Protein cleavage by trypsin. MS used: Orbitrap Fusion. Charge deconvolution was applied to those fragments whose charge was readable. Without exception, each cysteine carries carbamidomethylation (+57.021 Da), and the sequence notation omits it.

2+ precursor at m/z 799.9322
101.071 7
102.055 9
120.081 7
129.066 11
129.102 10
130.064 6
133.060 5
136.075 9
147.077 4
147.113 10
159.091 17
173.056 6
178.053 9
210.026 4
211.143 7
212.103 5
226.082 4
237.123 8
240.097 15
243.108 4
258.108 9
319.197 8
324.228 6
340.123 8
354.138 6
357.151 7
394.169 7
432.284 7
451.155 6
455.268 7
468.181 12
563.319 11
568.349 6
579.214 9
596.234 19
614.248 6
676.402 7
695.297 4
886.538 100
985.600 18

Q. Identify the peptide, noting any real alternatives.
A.
  EQNNQVPIIMLTAK (very strong, 99%)

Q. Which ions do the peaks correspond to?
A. 101.071 -> imm(Q) | 102.055 -> a1 | 129.102 -> y1-H2O | 147.113 -> y1 | 211.143 -> int(PI) | 240.097 -> b2-H2O | 243.108 -> int(QN) | 258.108 -> b2 | 319.197 -> y3 | 324.228 -> int(PII) | 354.138 -> b3-H2O | 357.151 -> int(QNN) | 432.284 -> y4 | 455.268 -> int(PIIM) | 468.181 -> b4-H2O | 563.319 -> y5 | 568.349 -> int(PIIML) | 596.234 -> b5-H2O | 614.248 -> b5 | 676.402 -> y6 | 886.538 -> y8 | 985.600 -> y9

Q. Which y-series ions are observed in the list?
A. y1, y3, y4, y5, y6, y8 and y9.

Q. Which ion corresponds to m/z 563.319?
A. The m/z 563.319 peak is y5, meaning the last 5 residues (MLTAK), charge 1+.

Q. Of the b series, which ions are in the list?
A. b2 and b5.

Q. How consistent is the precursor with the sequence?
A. Theory gives m/z 799.9322; the error is then 0.0 ppm.